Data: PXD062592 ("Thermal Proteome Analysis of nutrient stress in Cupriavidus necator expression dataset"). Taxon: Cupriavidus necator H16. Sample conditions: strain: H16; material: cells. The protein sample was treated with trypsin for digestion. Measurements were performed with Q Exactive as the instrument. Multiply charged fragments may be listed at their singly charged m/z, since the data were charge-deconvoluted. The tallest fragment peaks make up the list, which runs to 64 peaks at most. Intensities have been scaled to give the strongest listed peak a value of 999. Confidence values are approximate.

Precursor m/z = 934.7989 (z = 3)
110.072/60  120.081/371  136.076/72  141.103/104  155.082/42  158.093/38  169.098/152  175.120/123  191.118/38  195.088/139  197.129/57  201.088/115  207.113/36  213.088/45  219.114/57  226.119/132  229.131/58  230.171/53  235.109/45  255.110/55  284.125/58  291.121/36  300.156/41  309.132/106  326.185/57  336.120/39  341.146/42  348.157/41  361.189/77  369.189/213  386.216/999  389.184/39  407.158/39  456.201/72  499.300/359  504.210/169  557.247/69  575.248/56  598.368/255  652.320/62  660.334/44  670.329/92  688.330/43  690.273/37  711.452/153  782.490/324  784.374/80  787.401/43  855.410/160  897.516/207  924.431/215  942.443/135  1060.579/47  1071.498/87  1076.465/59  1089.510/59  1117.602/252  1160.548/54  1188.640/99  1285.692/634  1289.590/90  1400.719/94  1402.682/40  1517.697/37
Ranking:
- GHNFTLNASFAEIDPAGYDALVIPGGR [99%]
Elemental formula: C126H188N34O39
Precursor mass error: -0.9 ppm
Explained intensity: 92%
Cleavages seen: 23 of 26
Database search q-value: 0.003
Protein match: DJ-1/PfpI family protein (thiJ, Q0KEM7)
Location: 63-89
Measured neutral mass: 2801.375 Da
Stretches of unproven order: G1-H2, P24-G26
Annotation:
175.120,y1
386.216,y4
499.300,y5
598.368,y6
711.452,y7
782.490,y8
897.516,y9
1060.579,y10
1117.602,y11
1188.640,y12
1285.692,y13
1400.719,y14
195.088,b2
309.132,b3
456.201,b4
557.247,b5
670.329,b6
784.374,b7
855.410,b8
942.443,b9
1089.510,b10
1160.548,b11
1289.590,b12
1402.682,b13
1517.697,b14
158.093,y1-NH3
369.189,y4-NH3
291.121,b3-H2O
652.320,b6-H2O
924.431,b9-H2O
1071.498,b10-H2O
141.103,internal PA-CO
155.082,internal PG
169.098,internal PA
191.118,internal FA-CO
201.088,internal AE
207.113,internal SF-CO
213.088,internal DP
219.114,internal FA
226.119,internal PAG
235.109,internal SF
284.125,internal DPA
300.156,internal DAL
336.120,internal GYD
341.146,internal DPAG
348.157,internal FAE
389.184,internal PAGY
407.158,internal AGYD
504.210,internal PAGYD
575.248,internal PAGYDA
110.072,imm. H
120.081,imm. F
136.076,imm. Y